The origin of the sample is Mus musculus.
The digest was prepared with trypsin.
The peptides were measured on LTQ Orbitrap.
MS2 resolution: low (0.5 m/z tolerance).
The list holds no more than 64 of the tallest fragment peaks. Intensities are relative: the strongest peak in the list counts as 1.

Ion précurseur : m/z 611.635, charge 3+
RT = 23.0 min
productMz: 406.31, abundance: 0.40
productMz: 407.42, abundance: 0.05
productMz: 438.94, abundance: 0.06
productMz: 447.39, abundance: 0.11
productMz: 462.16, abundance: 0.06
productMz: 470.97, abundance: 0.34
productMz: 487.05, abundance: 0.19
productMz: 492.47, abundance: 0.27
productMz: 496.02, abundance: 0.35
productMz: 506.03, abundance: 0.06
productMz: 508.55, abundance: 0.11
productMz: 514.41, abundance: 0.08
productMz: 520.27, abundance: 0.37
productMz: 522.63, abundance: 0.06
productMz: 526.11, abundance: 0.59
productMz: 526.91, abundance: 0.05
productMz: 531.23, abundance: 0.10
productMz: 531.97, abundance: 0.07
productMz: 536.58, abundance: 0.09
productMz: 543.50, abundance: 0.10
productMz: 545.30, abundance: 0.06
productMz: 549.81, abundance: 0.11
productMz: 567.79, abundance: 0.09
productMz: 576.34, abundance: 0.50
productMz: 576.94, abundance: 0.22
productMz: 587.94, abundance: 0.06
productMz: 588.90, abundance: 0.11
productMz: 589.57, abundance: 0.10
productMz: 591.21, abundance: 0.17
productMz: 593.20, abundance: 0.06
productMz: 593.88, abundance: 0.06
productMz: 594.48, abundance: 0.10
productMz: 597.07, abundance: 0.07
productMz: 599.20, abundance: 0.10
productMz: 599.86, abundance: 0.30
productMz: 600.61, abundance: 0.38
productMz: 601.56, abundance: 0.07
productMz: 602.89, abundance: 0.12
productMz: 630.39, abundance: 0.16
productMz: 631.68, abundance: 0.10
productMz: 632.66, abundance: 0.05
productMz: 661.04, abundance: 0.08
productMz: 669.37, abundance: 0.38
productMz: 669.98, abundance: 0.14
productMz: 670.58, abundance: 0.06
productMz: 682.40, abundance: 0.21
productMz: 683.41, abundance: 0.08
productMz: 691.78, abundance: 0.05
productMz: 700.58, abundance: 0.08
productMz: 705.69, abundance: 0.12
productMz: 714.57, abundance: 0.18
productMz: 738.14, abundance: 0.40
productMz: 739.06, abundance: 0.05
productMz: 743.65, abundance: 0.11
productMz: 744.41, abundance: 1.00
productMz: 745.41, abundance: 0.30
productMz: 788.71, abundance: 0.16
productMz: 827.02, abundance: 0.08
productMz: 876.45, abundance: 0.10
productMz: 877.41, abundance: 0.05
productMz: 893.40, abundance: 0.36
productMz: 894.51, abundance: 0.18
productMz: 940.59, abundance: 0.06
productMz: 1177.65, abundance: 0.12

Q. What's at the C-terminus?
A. R, arginine.

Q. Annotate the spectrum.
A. 406.31 = y3 +PQR[+6.0201]; 630.39 = y5 +SH; 744.41 = y6 +N; 940.59 = y8 +PV; 470.97 = y8²⁺; 576.34 = y10²⁺ +PN; 669.37 = y12²⁺ +GE; 738.14 = y13²⁺ +H; 492.47 = y13³⁺; 788.71 = y14²⁺ +T; 526.11 = y14³⁺; 549.81 = y15³⁺ +A; 682.40 = b6; 893.40 = b8 +PN; 447.39 = b8²⁺; 496.02 = b9²⁺ +P; 545.30 = b10²⁺ +V; 714.57 = b13²⁺ +NSH; 827.02 = b15²⁺ +PQ; 876.45 = b8-NH3; 407.42 = y3 iso1; 683.41 = b6 iso1; 745.41 = y6 iso1; 877.41 = b8-NH3 iso1; 894.51 = b8 iso1

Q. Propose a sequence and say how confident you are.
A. WATHGEPNPVNSHPQR[+6.0201]
Certainty: 99%